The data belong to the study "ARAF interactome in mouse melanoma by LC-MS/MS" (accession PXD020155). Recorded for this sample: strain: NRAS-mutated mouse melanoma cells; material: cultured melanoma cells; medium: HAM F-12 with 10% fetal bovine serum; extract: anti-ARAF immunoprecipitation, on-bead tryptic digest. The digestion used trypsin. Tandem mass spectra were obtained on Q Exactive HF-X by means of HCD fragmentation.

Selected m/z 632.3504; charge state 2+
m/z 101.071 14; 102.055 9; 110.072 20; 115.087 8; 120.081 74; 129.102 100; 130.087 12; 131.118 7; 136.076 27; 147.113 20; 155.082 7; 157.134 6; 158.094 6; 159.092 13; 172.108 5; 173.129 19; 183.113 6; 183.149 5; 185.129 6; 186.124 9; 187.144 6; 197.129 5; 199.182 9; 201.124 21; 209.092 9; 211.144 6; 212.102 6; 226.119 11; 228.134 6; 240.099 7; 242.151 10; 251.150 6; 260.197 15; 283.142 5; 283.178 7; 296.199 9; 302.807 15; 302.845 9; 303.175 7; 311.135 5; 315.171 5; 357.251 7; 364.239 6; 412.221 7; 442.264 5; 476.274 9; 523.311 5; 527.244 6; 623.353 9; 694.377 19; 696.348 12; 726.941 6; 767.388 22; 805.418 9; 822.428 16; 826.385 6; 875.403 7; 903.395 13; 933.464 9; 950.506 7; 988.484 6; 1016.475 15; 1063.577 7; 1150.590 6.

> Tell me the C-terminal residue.
Lysine [K].

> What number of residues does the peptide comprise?
Residue count: 11.

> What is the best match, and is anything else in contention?
LSLQQAFSELK
P(correct): 99%
Lower-ranked matches: none close

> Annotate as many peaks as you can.
101.07 immonium Q, 102.06 immonium E, 120.08 immonium F, 129.10 y1-H2O, 130.09 y1-NH3, 147.11 y1, 173.13 a2, 183.11 b2-H2O, 201.12 b2, 260.20 y2, 296.20 b3-H2O, 442.26 b4, 476.27 y4, 623.35 parent-H2O++, 694.38 y6, 805.42 y7-NH3, 822.43 y7, 933.46 y8-NH3, 950.51 y8, 1063.58 y9, 1150.59 y10

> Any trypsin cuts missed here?
Missed cleavages: none.

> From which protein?
Serine/threonine-protein kinase WNK1 (Wnk1, P83741), residues 1296 to 1306.

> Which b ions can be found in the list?
b2 and b4.

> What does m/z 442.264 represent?
m/z 442.264 is due to b4, that is, the first 4 residues (LSLQ), charge 1+.